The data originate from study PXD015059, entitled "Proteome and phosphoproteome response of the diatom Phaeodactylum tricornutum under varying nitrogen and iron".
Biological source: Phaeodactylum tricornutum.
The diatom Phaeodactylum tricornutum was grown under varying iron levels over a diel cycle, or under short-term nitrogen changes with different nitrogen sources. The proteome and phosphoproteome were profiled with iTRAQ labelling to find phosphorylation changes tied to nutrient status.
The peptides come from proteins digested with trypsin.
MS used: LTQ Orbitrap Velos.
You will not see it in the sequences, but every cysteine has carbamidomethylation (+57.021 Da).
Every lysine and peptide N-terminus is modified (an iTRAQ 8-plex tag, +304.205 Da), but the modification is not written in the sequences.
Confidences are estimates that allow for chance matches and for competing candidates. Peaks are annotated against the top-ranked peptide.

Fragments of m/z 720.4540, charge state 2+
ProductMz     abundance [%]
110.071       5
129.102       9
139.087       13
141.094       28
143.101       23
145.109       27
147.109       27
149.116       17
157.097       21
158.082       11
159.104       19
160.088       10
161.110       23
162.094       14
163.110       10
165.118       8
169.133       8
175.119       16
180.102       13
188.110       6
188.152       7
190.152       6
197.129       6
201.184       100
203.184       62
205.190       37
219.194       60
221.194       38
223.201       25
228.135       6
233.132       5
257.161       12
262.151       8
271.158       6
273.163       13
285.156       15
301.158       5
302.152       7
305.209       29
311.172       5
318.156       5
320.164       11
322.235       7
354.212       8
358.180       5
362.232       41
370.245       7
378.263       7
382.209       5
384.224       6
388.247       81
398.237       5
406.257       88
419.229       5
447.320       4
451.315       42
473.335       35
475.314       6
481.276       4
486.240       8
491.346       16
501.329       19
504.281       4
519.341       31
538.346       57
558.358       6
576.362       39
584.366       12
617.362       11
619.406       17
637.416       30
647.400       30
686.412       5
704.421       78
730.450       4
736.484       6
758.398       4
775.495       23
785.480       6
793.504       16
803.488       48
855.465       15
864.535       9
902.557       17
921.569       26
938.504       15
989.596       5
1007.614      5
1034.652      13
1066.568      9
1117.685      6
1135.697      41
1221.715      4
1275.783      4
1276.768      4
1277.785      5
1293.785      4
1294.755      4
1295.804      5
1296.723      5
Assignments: y1 (451.315) | y2 (538.346) | y3 (637.416) | y4 (736.484) | y5 (793.504) | y6 (864.535) | y7 (921.569) | y8 (1034.652) | b1 (406.257) | b2 (519.341) | b3 (576.362) | b4 (647.400) | b5 (704.421) | b6 (803.488) | b7 (902.557) | b8 (989.596) | y3-H2O (619.406) | y5-H2O (775.495) | y5-H2O^2+ (388.247) | b2-H2O (501.329) | b3-H2O (558.358) | b5-H2O (686.412) | b6-H2O (785.480) | a1 (378.263) | a2 (491.346) | int. AGV (228.135) | int. GAGV (285.156) | cleaved tag (305.209)
Assignment: TIGAGVVSK 0.99
Formula: C50[13C]14H114N16[15N]2O18
Precursor error: -2.4 ppm
Matched intensity: 43%
Cleavages seen: 8 of 8
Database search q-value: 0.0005
Protein: Elongation factor Tu, chloroplastic (tufA, A0T0K6)
Species: Phaeodactylum tricornutum
Precursor neutral mass: 1438.893 Da
Residues whose order the peaks leave open: none